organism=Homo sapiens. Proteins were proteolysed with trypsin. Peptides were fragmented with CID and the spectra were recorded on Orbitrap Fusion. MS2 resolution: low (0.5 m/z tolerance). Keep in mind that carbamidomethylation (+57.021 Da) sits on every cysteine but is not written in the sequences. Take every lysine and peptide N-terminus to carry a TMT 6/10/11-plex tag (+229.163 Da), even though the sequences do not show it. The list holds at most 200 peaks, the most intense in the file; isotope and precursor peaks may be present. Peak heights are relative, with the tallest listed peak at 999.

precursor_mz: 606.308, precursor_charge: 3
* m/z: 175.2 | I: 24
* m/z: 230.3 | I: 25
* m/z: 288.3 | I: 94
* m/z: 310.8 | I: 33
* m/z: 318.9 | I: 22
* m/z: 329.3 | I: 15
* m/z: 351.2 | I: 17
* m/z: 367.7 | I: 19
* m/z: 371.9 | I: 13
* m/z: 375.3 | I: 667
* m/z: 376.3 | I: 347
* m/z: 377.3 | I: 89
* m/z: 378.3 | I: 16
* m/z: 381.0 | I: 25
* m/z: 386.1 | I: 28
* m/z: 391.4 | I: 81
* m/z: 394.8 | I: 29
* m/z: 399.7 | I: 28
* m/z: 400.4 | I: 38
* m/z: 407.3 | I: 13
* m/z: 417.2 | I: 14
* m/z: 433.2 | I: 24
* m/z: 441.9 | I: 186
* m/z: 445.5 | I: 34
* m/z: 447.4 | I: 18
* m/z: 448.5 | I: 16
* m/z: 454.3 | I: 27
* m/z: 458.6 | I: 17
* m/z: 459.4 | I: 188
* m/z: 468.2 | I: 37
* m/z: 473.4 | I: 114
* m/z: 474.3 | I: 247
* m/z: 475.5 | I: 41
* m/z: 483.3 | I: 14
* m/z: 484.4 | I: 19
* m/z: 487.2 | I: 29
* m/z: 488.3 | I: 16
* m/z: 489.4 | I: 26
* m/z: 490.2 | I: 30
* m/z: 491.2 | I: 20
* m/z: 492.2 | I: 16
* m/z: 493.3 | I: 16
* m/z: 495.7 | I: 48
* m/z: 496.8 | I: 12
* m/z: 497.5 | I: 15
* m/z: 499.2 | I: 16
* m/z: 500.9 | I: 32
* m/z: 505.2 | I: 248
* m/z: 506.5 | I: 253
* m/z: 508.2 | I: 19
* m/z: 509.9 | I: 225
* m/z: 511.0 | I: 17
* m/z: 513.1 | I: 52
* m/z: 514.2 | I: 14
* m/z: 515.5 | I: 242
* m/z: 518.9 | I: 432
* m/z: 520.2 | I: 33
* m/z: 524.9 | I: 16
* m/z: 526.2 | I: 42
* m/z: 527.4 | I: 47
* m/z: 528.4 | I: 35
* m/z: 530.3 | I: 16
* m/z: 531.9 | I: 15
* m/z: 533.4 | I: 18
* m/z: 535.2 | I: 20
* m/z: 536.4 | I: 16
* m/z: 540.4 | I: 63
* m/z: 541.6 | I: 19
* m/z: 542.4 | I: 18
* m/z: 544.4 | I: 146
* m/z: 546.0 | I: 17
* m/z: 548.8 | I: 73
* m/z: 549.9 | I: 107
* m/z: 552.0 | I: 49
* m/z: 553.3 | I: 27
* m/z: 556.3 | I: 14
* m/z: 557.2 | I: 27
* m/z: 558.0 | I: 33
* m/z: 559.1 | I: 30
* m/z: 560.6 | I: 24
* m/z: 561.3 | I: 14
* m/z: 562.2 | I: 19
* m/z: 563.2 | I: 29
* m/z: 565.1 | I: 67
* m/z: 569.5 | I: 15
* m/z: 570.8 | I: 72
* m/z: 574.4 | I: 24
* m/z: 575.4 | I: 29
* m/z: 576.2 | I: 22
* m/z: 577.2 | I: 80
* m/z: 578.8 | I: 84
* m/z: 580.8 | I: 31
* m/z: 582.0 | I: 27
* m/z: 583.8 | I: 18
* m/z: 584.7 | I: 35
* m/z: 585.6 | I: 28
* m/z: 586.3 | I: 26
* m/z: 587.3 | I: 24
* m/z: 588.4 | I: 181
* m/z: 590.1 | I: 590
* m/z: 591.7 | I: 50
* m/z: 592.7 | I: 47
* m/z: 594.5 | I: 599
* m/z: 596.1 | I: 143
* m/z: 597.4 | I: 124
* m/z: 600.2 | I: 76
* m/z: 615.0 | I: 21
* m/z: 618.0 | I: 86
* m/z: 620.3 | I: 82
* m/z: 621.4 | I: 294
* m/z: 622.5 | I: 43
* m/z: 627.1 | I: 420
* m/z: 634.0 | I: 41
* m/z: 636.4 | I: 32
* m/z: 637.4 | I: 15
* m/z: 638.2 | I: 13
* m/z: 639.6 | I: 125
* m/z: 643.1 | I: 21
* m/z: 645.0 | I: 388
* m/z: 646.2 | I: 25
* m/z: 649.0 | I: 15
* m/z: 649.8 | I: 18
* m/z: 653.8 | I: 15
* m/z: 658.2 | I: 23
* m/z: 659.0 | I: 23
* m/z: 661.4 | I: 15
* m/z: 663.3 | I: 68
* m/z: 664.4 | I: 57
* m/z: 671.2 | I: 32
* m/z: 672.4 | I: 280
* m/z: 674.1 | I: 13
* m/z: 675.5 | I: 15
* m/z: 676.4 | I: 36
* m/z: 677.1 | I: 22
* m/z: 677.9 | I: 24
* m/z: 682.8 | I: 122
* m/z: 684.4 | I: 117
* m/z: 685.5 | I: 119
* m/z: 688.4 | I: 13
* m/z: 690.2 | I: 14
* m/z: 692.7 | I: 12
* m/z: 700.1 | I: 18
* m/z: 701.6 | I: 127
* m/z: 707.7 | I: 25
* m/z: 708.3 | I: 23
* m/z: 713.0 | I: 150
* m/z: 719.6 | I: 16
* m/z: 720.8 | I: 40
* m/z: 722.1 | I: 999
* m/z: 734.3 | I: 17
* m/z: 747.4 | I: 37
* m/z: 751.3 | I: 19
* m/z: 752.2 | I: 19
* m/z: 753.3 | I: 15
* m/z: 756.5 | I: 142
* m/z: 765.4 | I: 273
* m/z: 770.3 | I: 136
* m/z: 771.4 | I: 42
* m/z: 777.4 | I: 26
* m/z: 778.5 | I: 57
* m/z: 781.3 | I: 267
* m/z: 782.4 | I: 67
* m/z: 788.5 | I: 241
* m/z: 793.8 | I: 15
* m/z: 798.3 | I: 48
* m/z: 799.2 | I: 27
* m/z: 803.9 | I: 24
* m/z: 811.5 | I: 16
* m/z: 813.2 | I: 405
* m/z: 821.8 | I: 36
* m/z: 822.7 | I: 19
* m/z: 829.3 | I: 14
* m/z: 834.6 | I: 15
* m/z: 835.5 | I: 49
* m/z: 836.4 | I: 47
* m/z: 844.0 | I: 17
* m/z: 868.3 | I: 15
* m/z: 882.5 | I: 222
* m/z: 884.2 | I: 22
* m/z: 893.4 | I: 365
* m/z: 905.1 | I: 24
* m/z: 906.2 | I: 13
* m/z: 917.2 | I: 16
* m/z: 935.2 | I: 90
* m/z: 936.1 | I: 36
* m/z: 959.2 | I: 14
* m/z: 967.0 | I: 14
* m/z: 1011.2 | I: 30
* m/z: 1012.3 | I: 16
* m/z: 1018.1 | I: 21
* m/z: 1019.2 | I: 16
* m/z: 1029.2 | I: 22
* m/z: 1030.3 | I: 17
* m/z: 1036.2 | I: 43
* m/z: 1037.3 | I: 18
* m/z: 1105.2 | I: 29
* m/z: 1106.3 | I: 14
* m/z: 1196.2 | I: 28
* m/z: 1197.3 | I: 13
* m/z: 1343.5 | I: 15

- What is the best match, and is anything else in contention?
  VADEGSFTCFVSIR 0.99

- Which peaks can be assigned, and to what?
  722.1 (b(11)++) | 375.3 (y(3)) | 590.1 (b(9)-H2O++) | 518.9 (b(8)++) | 813.2 (b(13)-H2O++) | 621.4 (y(5)) | 672.4 (b(10)++) | 765.4 (b(12)++) | 781.3 (y(6)) | 506.5 (y(8)-H2O++) | 474.3 (y(4)) | 515.5 (y(8)++ or b(3)) | 788.5 (b(6)) | 509.9 (b(8)-H2O++) | 882.5 (y(7)) | 459.4 (b(7)-H2O++) | 441.9 (y(7)++) | 713.0 (b(11)-H2O++) | 756.5 (b(12)-H2O++) | 549.9 (y(9)-H2O++) | 288.3 (y(2)) | 578.8 (y(10)-NH3++ or y(10)-H2O++) | 391.4 (y(6)++) | 782.4 (y(6) M+1) | 622.5 (y(5) M+1) | 475.5 (y(4) M+1) | 400.4 (b(2)) | 175.2 (y(1))

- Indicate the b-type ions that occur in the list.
  b2, b6, b8, b10, b11 and b12.